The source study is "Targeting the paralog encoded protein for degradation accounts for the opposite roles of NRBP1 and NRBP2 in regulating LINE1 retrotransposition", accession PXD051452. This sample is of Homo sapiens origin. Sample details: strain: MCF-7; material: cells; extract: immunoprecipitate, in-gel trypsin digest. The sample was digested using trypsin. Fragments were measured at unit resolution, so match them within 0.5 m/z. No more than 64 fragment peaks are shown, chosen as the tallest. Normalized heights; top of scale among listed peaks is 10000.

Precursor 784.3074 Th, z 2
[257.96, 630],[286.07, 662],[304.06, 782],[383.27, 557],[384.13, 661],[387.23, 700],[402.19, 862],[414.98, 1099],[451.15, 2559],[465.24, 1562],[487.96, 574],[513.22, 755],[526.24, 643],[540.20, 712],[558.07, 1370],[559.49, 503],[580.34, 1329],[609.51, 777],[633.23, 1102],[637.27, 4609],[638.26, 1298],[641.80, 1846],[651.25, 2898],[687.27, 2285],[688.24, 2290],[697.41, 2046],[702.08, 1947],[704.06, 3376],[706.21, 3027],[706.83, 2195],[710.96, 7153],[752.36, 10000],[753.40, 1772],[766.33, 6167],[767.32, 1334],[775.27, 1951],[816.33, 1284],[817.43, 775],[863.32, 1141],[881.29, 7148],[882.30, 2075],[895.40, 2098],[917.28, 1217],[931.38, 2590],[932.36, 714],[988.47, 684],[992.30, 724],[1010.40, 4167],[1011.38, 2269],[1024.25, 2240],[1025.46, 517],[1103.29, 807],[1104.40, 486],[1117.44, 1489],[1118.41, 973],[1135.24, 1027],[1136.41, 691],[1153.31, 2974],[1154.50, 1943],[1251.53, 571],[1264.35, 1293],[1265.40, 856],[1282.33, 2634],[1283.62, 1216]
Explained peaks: 752.36 is y6, 710.96 is b12(2+), 881.29 is y7, 637.27 is y5, 1010.40 is y8, 706.21 is y11(2+), 1153.31 is y9, 1282.33 is y10, 931.38 is b8, 451.15 is y3, 687.27 is b6, 1011.38 is y8+i, 882.30 is y7+i, 697.41 is y11-18(2+), 775.27 is precursor-18(2+), 1154.50 is y9+i, 641.80 is y10(2+), 753.40 is y6+i, 1117.44 is b10, 580.34 is y4, 638.26 is y5+i, 1264.35 is b11, 816.33 is b7, 863.32 is y7-18, 1118.41 is b10+i, 304.06 is y2, 817.43 is b7+i, 992.30 is y8-18, 932.36 is b8+i, 540.20 is b5-18, 387.23 is a4, 988.47 is b9
Proposed sequence: GVEEE(me)EEDGEM(ox)RE (highly likely)
Chemical formula: C60H94N16O31S; Calculated mass: 1566.5992 Da; Error: +0.7 ppm; Share of listed intensity explained: 64%; Bond coverage: 11 of 12; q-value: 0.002; From protein: Small nuclear ribonucleoprotein F (SNRPF, P62306); Location: 74-86; Taxon: Homo sapiens; Measured neutral mass: 1566.600 Da